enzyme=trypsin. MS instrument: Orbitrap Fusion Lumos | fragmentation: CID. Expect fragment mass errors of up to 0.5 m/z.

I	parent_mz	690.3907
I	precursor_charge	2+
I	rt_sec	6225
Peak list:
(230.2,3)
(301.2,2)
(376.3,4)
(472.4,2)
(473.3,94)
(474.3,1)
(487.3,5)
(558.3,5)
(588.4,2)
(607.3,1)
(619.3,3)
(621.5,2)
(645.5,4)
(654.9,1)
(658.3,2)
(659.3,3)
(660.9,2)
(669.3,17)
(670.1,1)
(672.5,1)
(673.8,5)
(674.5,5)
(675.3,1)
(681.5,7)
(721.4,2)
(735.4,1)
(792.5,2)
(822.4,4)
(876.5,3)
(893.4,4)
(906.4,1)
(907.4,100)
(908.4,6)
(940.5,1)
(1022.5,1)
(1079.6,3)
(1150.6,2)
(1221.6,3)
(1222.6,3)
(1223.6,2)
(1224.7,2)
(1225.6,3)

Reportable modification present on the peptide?
Yes. Modification list: a TMT 6/10/11-plex tag on the N-terminus and a TMT 6/10/11-plex tag on K8.

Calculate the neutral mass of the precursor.
1378.767 Da; that is (m/z − 1.00728) times 2.

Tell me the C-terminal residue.
Lysine [K].

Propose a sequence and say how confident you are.
(tmt)-AWASFDPK(tmt) 0.99

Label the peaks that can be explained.
907.4 [b6]; 473.3 [y2]; 681.5 [prec-H2O++]; 908.4 [b6 13C]; 487.3 [b2]; 558.3 [b3]; 645.5 [b4]; 893.4 [y6]; 822.4 [y5]; 376.3 [y1]; 1079.6 [y7]; 876.5 [y6-NH3]; 301.2 [b1]; 588.4 [y3]; 792.5 [b5]; 474.3 [y2 13C]

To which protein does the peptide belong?
CST complex subunit CTC1 (CTC1, Q2NKJ3), residues 563 to 570.

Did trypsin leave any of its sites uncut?
No, none.

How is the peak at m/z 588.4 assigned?
Peak at m/z 588.4, assigned y3: the last 3 residues (DPK), charge 1+.

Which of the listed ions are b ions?
b1, b2, b3, b4, b5 and b6.